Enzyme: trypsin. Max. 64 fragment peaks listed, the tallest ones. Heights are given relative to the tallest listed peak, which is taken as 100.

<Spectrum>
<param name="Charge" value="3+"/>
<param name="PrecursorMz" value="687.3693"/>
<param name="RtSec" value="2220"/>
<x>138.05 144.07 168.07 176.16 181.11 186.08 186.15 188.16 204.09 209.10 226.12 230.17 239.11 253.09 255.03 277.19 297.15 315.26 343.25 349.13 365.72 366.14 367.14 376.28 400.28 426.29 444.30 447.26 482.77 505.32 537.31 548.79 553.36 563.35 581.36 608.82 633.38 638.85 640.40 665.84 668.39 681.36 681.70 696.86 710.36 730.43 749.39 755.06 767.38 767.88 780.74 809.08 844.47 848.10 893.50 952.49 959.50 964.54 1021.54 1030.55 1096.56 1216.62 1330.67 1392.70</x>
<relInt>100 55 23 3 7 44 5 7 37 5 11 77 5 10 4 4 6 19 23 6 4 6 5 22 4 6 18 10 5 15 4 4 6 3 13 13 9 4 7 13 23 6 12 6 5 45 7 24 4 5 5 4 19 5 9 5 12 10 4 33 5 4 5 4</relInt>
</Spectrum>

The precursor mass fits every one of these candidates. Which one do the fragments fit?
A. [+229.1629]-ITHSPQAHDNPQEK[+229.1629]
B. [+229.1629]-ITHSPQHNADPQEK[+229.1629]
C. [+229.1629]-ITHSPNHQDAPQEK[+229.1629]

A, i.e. [+229.1629]-ITHSPQAHDNPQEK[+229.1629].

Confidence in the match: secure
Peak labels: 376.28 [y1], 505.32 [y2], 633.38 [y3], 730.43 [y4], 365.72 [y4++], 844.47 [y5], 959.50 [y6], 1096.56 [y7], 548.79 [y7++], 1392.70 [y10], 696.86 [y10++], 343.25 [b1], 444.30 [b2], 581.36 [b3], 668.39 [b4], 893.50 [b6], 447.26 [b6++], 964.54 [b7], 482.77 [b7++], 1216.62 [b9], 608.82 [b9++], 1330.67 [b10], 665.84 [b10++], 426.29 [b2-H2O], 563.35 [b3-H2O], 315.26 [a1], 553.36 [a3], 640.40 [a4], 681.36 [precursor-H2O+++], 681.70 [precursor-NH3+++], 1030.55 [precursor++], 297.15 [int(PQA)], 367.14 [int(HDN)], 230.17 [tag ion]